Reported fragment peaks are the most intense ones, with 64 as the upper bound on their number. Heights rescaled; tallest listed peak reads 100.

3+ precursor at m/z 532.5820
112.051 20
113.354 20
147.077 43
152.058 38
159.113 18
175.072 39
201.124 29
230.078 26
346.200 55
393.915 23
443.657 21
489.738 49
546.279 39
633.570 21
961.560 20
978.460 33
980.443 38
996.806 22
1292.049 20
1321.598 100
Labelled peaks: nothing assigned
Potential peptides: no reliable match
Observed mass: 1594.724 Da

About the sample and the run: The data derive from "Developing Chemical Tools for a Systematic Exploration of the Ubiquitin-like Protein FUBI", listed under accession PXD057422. Source species: Homo sapiens. Experimental condition: strain: HEK293T; material: cell lysate pulldown; extract: neutravidin affinity pulldown. Proteins were subjected to digestion with trypsin. Instrument of acquisition: Orbitrap Exploris 480. These are deconvoluted peaks, so an ion of higher charge, the precursor included, can appear at its 1+ m/z.